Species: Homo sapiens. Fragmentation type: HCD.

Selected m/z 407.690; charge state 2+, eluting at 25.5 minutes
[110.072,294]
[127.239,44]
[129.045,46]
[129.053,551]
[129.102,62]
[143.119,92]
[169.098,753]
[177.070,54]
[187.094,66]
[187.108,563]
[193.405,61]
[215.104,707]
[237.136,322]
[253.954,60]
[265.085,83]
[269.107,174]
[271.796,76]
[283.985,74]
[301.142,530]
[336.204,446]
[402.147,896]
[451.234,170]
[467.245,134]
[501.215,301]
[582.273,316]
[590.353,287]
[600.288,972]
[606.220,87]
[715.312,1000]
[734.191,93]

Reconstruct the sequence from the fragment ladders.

Precursor m/z 407.690, charge 2+, neutral mass 813.365 Da.

y series, read from the C-terminus, starting from water plus a proton (19.018):
y2 265.085: +246.067 = a gap that fits D + M (order open)
y3 402.147: +137.062 = H
y4 501.215: +99.068 = V
y5 600.288: +99.073 = V
y6 715.312: +115.024 = D
How far from the last y ion to MH+? 99.06 = V

Partial sequence: VDVVH(246.067 Da).

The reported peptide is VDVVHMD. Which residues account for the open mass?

246.067 = MD (calculated 246.067)
Its calculated mass is 813.369 Da, and the precursor gives 813.365.

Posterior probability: 0.90
Peaks accounted for: 265.085 [y(2) +MD] | 402.147 [y(3) +H] | 501.215 [y(4) +V] | 600.288 [y(5) +V] | 715.312 [y(6) +D] | 215.104 [b(2) +VD] | 582.273 [y(5)-H2O] | 187.108 [a(2)] | 237.136 [int VH] | 269.107 [int HM] | 336.204 [int VVH] | 451.234 [int DVVH] | 467.245 [int VVHM] | 110.072 [Imm-H]